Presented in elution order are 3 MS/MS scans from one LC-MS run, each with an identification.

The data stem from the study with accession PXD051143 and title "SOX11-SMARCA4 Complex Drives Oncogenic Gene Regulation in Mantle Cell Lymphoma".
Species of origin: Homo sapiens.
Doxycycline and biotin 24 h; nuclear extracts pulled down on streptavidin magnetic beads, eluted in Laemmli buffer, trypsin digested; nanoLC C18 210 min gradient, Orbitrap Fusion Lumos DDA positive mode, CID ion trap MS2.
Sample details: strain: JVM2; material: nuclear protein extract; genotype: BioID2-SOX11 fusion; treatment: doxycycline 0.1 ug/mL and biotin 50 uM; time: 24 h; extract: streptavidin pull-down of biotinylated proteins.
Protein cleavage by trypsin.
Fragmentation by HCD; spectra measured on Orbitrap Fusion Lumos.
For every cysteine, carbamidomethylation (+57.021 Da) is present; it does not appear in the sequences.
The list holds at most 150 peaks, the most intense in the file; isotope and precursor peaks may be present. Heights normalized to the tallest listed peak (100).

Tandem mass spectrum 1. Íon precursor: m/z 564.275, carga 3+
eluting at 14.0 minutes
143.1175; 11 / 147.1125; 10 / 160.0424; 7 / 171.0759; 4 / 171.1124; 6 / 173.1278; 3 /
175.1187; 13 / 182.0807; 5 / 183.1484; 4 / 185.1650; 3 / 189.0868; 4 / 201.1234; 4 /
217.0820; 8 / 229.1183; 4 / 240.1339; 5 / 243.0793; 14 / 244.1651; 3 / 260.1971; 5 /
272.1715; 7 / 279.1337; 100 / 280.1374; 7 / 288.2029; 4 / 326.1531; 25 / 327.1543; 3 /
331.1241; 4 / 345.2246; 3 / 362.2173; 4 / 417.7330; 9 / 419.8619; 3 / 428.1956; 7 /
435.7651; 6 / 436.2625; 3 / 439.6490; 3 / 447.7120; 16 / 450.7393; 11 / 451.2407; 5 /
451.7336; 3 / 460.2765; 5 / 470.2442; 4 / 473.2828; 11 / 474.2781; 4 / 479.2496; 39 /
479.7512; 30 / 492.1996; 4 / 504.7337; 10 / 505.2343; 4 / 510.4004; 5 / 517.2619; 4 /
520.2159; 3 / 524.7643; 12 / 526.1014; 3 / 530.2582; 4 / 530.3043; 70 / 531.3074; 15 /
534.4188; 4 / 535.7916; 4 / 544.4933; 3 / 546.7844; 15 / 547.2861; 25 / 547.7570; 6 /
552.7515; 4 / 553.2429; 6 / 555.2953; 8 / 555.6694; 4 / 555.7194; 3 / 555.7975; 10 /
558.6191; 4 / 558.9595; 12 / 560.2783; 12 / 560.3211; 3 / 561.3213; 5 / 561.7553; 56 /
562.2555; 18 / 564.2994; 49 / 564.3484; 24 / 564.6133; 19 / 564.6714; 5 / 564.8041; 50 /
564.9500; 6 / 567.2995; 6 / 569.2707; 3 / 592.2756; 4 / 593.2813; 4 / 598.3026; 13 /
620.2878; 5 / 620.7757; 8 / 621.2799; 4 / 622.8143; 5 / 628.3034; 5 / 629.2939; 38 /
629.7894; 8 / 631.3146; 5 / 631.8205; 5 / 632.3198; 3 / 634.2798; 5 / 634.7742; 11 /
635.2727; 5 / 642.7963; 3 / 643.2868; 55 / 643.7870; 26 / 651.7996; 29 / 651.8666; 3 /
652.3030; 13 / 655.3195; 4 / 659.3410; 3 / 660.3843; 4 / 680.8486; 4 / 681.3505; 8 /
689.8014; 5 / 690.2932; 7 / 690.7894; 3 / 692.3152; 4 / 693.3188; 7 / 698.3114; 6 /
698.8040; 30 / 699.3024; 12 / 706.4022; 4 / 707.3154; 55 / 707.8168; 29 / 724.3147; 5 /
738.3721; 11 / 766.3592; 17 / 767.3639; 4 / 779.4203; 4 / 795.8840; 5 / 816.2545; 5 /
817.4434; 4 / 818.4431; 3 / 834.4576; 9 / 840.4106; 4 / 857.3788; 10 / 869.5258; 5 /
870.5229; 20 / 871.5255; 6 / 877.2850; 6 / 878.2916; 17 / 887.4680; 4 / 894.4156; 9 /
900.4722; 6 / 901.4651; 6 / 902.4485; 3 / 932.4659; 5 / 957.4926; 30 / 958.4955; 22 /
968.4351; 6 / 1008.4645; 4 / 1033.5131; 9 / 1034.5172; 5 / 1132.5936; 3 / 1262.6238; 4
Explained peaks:
- y1 +K, 147.1125
- y2 +I, 260.1971
- y7, 817.4434
- y8 +D, 932.4659
- y9 +T, 1033.5131
- y9 2+, 517.2619
- y10 +V, 1132.5936
- y11 2+ +E, 631.3146
- y12 2+ +V, 680.8486
- b2 +TD, 217.0820
- b3 +N, 331.1241
- b12 2+, 651.7996
- b12-NH3 2+, 643.2868
- b13-H2O 2+, 707.3154
- a2, 189.0868
- y11 2+ isotope, 631.8205
- y11 2+ 2nd isotope, 632.3198
- b12-NH3 2+ isotope, 643.7870
- b12 2+ isotope, 652.3030
- b13-H2O 2+ isotope, 707.8168
- y7 isotope, 818.4431
- y9 isotope, 1034.5172
Peptide call: TDNVEVTDGENKEIK [near certain, 99%]
Explained intensity: 18%
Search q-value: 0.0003
Source protein: PHD finger protein 3 (PHF3, Q92576)
Residues: 1510-1524
Protein's organism: Homo sapiens

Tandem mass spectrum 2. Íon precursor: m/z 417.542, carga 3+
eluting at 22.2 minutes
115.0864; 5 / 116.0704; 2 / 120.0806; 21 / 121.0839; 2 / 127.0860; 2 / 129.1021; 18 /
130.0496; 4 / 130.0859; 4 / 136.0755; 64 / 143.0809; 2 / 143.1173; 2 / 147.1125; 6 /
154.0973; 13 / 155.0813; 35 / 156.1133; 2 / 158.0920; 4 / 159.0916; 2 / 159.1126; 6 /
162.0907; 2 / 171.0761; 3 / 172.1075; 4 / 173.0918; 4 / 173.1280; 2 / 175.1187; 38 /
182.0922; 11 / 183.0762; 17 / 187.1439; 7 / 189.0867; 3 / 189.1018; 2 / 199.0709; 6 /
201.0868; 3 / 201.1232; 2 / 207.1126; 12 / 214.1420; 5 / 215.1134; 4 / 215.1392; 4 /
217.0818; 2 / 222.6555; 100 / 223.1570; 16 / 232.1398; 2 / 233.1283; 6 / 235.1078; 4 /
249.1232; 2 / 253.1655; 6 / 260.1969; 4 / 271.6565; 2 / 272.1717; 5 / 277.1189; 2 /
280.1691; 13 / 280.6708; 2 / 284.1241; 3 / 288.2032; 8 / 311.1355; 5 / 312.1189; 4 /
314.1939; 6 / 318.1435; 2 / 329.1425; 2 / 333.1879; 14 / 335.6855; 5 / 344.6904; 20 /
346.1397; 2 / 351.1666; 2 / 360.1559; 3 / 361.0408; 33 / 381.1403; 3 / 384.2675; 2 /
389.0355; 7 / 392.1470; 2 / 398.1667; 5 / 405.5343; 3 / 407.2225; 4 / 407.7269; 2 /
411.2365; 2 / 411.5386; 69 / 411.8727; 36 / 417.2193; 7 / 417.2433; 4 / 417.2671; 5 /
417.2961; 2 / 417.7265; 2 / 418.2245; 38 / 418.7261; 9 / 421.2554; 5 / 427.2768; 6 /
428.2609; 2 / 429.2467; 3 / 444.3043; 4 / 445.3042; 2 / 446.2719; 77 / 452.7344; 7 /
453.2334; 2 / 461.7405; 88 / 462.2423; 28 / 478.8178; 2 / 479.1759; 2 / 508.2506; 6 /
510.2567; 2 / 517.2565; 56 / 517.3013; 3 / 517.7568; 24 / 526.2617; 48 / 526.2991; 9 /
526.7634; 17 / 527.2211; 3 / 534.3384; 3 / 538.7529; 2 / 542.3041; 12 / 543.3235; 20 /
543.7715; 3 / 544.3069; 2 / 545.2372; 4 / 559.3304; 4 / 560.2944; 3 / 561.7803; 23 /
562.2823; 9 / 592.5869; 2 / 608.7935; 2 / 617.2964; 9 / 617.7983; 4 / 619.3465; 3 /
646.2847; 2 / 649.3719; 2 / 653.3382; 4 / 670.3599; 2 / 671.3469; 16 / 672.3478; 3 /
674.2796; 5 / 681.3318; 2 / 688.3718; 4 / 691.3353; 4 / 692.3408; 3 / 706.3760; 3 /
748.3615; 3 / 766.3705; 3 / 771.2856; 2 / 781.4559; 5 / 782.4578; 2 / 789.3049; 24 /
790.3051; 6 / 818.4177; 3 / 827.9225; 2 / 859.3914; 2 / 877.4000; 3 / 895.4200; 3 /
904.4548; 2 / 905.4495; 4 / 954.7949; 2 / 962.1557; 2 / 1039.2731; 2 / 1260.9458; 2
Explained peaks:
- y1 +R, 175.1187
- y3 +LR, 444.3043
- y3 2+, 222.6555
- y4 +D, 559.3304
- y4 2+, 280.1691
- y5 +E, 688.3718
- y5 2+, 344.6904
- y7 2+ +SF, 461.7405
- y8 2+ +E, 526.2617
- y9 2+ +A, 561.7803
- b3 +QAE, 329.1425
- b9 2+, 538.7529
- y1-NH3, 158.0920
- y2-NH3, 314.1939
- y3-NH3, 427.2768
- y3-NH3 2+, 214.1420
- y4-NH3, 542.3041
- y4-NH3 2+, 271.6565
- y5-H2O, 670.3599
- y5-NH3, 671.3469
- y5-H2O 2+, 335.6855
- y6-NH3, 818.4177
- y7-H2O, 904.4548
- y7-NH3, 905.4495
- y7-H2O 2+, 452.7344
- y8-H2O 2+, 517.2565
- b2-H2O, 182.0922
- b2-NH3, 183.0762
- b3-H2O, 311.1355
- b3-NH3, 312.1189
- b4-H2O, 398.1667
- b5-H2O, 545.2372
- b6-H2O, 674.2796
- b7-H2O, 789.3049
- a2, 172.1075
- p-H2O 3+, 411.5386
- internal AE-CO, 173.0918
- internal ES-CO, 189.0867
- internal ES-H2O, 199.0709
- internal AE, 201.0868
- internal SF-CO, 207.1126
- internal ES, 217.0818
- internal SF, 235.1078
- internal FE-CO, 249.1232
- internal FE, 277.1189
- internal FED, 392.1470
- internal SFED, 479.1759
- immonium F, 120.0806
- immonium F isotope, 121.0839
- y3 2+ isotope, 223.1570
- y4 2+ isotope, 280.6708
- p-H2O 3+ isotope, 411.8727
- y3 isotope, 445.3042
- y7-H2O 2+ isotope, 453.2334
- y7 2+ isotope, 462.2423
- y8-H2O 2+ isotope, 517.7568
- y8 2+ isotope, 526.7634
- y9 2+ isotope, 562.2823
- y5-NH3 isotope, 672.3478
- b7-H2O isotope, 790.3051
Peptide call: QAESFEDLRR [near certain, 99%]
Explained intensity: 59%
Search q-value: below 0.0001
Source protein: THO complex subunit 2 (THOC2, Q8NI27)
Residues: 420-429
Protein's organism: Homo sapiens

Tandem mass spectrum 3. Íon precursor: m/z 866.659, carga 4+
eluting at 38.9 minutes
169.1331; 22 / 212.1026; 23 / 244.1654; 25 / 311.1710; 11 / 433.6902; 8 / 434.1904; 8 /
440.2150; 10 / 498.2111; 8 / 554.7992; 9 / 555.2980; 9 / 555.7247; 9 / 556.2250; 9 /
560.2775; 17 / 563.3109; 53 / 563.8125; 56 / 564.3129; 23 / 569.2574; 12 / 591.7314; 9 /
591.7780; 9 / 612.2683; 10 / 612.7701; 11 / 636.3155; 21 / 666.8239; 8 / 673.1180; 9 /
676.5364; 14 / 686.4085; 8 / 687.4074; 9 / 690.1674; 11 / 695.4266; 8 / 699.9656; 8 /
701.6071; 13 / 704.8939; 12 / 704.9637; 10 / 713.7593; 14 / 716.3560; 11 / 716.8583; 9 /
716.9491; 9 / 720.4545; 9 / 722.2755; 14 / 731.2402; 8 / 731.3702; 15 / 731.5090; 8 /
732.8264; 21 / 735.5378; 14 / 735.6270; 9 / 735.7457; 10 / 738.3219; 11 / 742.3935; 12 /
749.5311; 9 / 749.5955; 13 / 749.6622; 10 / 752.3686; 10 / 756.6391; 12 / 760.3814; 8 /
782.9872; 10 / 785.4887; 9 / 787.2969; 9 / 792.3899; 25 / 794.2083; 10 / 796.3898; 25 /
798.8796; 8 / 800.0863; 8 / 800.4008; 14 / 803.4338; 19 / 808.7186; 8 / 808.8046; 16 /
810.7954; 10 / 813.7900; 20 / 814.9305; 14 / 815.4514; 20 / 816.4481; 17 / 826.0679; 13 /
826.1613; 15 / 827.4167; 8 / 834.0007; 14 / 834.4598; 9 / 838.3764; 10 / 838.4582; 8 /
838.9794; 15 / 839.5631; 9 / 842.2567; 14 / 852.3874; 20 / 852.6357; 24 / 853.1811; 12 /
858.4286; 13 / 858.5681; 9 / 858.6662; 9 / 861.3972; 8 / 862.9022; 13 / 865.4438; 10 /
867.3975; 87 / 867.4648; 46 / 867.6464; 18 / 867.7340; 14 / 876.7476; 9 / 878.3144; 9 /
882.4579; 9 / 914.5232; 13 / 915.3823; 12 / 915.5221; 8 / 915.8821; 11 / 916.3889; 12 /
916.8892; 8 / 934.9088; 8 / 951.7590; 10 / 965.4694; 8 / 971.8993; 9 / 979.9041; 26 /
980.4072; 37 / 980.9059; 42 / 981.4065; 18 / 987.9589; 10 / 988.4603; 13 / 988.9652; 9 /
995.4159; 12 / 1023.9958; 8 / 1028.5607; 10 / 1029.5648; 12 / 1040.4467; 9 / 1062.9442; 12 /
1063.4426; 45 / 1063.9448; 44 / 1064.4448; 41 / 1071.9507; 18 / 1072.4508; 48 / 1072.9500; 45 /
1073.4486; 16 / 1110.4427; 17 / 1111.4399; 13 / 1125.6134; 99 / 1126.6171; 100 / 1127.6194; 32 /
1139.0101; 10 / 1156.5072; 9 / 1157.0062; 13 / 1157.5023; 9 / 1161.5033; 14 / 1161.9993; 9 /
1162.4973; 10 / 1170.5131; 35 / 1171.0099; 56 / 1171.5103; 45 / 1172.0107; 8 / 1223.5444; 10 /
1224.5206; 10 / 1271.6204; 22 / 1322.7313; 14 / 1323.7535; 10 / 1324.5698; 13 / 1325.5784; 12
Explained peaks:
- y2 +PK, 244.1654
- y6, 686.4085
- y7 +E, 815.4514
- y8 +V, 914.5232
- y9 +N, 1028.5607
- y10 +P, 1125.6134
- y10 2+, 563.3109
- y13 2+ +SPV, 704.8939
- b6, 738.3219
- b7 2+ +Q, 433.6902
- b8 +E, 995.4159
- b8 2+, 498.2111
- b9 +D, 1110.4427
- b9 2+, 555.7247
- b10 2+ +L, 612.2683
- b11 +T, 1324.5698
- b15 2+, 915.3823
- b16 2+ +E, 979.9041
- b18 2+ +PS, 1071.9507
- y10-NH3 2+, 554.7992
- b18-H2O 2+, 1062.9442
- b18-NH3 2+, 1063.4426
- b20-NH3 2+, 1161.5033
- internal VPN, 311.1710
- internal PNVE, 440.2150
- internal PNVEE, 569.2574
- b7 2+ isotope, 434.1904
- y10-NH3 2+ isotope, 555.2980
- b9 2+ isotope, 556.2250
- y10 2+ isotope, 563.8125
- y10 2+ 2nd isotope, 564.3129
- b10 2+ isotope, 612.7701
- y7 isotope, 816.4481
- y8 isotope, 915.5221
- b15 2+ isotope, 915.8821
- b15 2+ 2nd isotope, 916.3889
- b15 2+ 3rd isotope, 916.8892
- b16 2+ isotope, 980.4072
- b16 2+ 2nd isotope, 980.9059
- b16 2+ 3rd isotope, 981.4065
- y9 isotope, 1029.5648
- b18-NH3 2+ isotope, 1063.9448
- b18-NH3 2+ 2nd isotope, 1064.4448
- b9 isotope, 1111.4399
- y10 isotope, 1126.6171
- y10 2nd isotope, 1127.6194
- b20-NH3 2+ isotope, 1161.9993
- b20-NH3 2+ 2nd isotope, 1162.4973
- b11 isotope, 1325.5784
Peptide call: GHREEEQEDLTKDM(+15.99)DEPSPVPNVEEVTLPK [very likely, 90%]
Explained intensity: 41%
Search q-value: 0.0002
Source protein: SWI/SNF complex subunit SMARCC2 (SMARCC2, Q8TAQ2)
Residues: 330-359
Protein's organism: Homo sapiens